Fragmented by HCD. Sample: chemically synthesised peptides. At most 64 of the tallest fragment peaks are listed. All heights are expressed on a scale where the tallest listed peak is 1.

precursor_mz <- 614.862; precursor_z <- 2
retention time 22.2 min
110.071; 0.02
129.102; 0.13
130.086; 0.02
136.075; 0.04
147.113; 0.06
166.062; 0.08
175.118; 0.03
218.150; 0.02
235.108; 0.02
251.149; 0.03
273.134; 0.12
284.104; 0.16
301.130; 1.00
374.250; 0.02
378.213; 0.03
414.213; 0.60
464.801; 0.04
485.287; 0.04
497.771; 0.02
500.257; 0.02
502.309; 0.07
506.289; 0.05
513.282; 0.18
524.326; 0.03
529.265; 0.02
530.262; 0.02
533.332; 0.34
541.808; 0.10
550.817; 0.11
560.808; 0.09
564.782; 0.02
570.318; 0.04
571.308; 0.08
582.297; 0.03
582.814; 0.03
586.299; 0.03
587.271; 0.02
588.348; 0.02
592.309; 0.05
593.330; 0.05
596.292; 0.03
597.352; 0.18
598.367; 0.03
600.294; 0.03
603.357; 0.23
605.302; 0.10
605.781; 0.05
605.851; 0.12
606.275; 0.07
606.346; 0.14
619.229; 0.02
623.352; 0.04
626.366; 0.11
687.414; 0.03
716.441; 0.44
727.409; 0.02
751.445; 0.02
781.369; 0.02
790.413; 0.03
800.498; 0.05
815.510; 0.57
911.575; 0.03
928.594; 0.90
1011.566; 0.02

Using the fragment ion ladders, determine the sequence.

The 2+ precursor at m/z 614.862 corresponds to a neutral mass of 1227.709 Da.

y series (read from the C-terminus; start 19.018, water plus a proton):
y1 147.113: +128.095 = K
y2 218.150: +71.037 = A
y3 374.250: +156.100 = R
y4 502.309: +128.059 = Q
y5 603.357: +101.048 = T
y6 716.441: +113.084 = L/I
y7 815.510: +99.069 = V
y8 928.594: +113.084 = L/I
From: last y ion; to: whole peptide (MH+); difference: 300.12 = a gap consistent with H + Y, or N + W

b ladder, starting at 1.007 for a proton, read from the N-terminus:
b2 301.130: +300.123 = a gap consistent with H + Y, or N + W
b3 414.213: +113.083 = L/I
b4 513.282: +99.069 = V
b5 626.366: +113.084 = L/I
b6 727.409: +101.043 = T
b8 1011.566: +284.157 = a gap consistent with Q + R
From the last b ion up to MH+ less water: 199.14 = a gap consistent with A + K

From these steps alone: {300.123}LVLTQRAK. Any L could be I.

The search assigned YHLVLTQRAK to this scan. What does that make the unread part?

The gap of 300.123 is YH, calculated 300.122.
Its calculated mass is 1227.709 Da, and the precursor gives 1227.709.

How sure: 99%
Fragment assignments: 301.130 is b2, 928.594 is y8, 414.213 is b3, 815.510 is y7, 716.441 is y6, 533.332 is y9²⁺, 603.357 is y5, 513.282 is b4, 606.346 is p-NH3²⁺, 129.102 is y1-H2O, 273.134 is a2, 605.851 is p-H2O²⁺, 626.366 is b5, 541.808 is b9²⁺, 502.309 is y4, 147.113 is y1, 506.289 is b8²⁺, 485.287 is y4-NH3, 464.801 is y8²⁺, 136.075 is imm. Y, 911.575 is y8-NH3, 251.149 is internal-HL, 524.326 is y9-H2O²⁺, 598.367 is a5, 218.150 is y2, 374.250 is y3, 130.086 is y1-NH3, 110.071 is imm. H, 1011.566 is b8, 727.409 is b6